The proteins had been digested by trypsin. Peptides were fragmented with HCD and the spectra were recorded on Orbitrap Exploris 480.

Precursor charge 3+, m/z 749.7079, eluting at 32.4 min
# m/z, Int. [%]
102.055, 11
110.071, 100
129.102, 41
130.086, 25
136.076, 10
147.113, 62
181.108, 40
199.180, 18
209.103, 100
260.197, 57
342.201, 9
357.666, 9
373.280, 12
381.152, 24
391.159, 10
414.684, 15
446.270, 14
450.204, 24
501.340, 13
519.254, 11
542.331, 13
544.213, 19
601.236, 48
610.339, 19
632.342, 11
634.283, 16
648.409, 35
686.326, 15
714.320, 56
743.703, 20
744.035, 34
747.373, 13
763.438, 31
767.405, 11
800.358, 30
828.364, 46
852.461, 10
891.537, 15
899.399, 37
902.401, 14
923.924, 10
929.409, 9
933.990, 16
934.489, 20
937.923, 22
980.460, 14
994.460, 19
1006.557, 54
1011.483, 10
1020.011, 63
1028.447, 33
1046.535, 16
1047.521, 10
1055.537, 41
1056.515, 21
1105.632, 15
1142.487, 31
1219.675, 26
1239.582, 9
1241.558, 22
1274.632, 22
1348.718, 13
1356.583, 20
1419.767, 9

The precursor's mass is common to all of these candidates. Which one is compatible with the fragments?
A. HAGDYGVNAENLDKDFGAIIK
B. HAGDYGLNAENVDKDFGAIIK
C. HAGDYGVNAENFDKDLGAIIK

Best fit: B
The b and y ions that match come to 23 for A, 37 for B and 15 for C.

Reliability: almost certain
Peak annotations:
102.055	E immonium
110.071	H immonium
129.102	y1-H2O
130.086	y1-NH3
136.076	Y immonium
147.113	y1
181.108	a2
209.103	b2
260.197	y2
357.666	b7(2+)
373.280	y3
381.152	b4
391.159	int DFGA
414.684	b8(2+)
446.270	y8(2+)
450.204	b9(2+)
501.340	y5
544.213	b5
601.236	b6
610.339	y11(2+)
648.409	y6
686.326	a7
714.320	b7
743.703	prec-H2O(3+)
744.035	prec-NH3(3+)
763.438	y7
767.405	y14(2+)
800.358	b15(2+)
828.364	b8
852.461	y16(2+)
891.537	y8
899.399	b9
902.401	b17(2+)
929.409	b18-NH3(2+)
933.990	y17(2+)
934.489	y17(2+) 13C
937.923	b18(2+)
994.460	b19(2+)
1006.557	y9
1011.483	y19-NH3(2+)
1020.011	y19(2+)
1028.447	b10
1046.535	y20-H2O(2+)
1055.537	y20(2+)
1105.632	y10
1142.487	b11
1219.675	y11
1241.558	b12
1348.718	y12
1356.583	b13
1419.767	y13